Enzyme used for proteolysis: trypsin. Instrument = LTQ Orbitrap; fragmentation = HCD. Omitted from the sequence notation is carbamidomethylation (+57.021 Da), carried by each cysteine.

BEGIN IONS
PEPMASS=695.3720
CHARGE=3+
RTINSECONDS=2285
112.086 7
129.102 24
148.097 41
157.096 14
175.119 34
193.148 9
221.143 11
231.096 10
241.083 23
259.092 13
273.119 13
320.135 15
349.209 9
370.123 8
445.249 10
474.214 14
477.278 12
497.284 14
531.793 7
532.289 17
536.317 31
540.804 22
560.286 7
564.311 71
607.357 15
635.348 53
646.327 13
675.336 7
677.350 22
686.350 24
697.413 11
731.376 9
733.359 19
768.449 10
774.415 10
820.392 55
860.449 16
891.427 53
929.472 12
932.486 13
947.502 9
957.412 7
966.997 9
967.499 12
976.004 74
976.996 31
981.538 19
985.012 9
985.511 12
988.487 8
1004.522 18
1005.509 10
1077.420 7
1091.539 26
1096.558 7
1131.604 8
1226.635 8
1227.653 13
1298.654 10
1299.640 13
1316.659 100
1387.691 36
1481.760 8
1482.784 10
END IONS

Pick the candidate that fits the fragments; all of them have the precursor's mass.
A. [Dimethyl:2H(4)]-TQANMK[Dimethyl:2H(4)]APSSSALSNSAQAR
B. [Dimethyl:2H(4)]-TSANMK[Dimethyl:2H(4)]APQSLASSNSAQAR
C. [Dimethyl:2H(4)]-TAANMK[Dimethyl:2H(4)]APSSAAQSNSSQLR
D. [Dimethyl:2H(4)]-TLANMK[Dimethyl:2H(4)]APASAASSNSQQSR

The peptide is [Dimethyl:2H(4)]-TSANMK[Dimethyl:2H(4)]APQSLASSNSAQAR (B). b and y ions matched in the spectrum: 10 for A, 20 for B, 2 for C and 2 for D.

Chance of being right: 0.90
Interpreted peaks: 175.119 (y1), 445.249 (y4), 532.289 (y5), 646.327 (y6), 733.359 (y7), 820.392 (y8), 891.427 (y9), 1004.522 (y10), 1091.539 (y11), 1316.659 (y13), 1387.691 (y14), 774.415 (y15++), 932.486 (y18++), 976.004 (y19++), 221.143 (b2), 697.413 (b6), 349.209 (b6++), 768.449 (b7), 497.284 (b9++), 540.804 (b10++), 1298.654 (y13-H2O), 1299.640 (y13-NH3), 966.997 (y19-H2O++), 967.499 (y19-NH3++), 531.793 (b10-H2O++), 193.148 (a2), 273.119 (int SAN), 477.278 (int ANMK[Dimethyl:2H(4)]), 112.086 (immonium R-NH3)